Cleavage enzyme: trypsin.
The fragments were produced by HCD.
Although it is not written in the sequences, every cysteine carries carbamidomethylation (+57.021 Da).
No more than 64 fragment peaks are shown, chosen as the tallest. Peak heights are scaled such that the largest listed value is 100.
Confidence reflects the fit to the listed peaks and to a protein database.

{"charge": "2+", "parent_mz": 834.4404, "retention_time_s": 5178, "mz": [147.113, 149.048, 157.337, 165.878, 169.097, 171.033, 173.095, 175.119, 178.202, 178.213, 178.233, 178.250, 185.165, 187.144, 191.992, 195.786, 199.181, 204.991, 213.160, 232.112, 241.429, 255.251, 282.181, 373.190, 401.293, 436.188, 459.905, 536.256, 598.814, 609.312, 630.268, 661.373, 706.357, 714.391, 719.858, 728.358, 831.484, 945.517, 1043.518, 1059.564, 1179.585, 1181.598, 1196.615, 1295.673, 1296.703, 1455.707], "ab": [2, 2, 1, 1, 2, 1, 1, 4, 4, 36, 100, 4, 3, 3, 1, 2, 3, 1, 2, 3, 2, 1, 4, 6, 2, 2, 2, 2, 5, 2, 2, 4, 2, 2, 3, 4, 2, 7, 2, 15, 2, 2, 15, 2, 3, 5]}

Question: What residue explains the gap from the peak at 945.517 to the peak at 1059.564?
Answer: Difference 114.047, in line with asparagine (N) (residue mass 114.043).

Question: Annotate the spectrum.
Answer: 1196.615 = y_10, 1059.564 = y_9, 945.517 = y_8, 373.190 = b_3, 1455.707 = y_12, 598.814 = y_10 2+, 661.373 = y_5, 175.119 = y_1, 728.358 = y_12 2+, 185.165 = a_2, 719.858 = y_12-NH3 2+, 213.160 = b_2, 1179.585 = y_10-NH3, 831.484 = y_7, 1295.673 = y_11, 401.293 = y_3, 609.312 = b_5

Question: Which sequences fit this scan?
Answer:
1) IVCVHNNAVMELLR, 0.99

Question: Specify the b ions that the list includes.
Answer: b2, b3 and b5.

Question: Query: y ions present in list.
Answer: y1, y3, y5, y7, y8, y9, y10, y11 and y12.

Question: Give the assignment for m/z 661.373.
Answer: m/z 661.373 represents y_5, namely the last 5 residues (MELLR), charge 1+.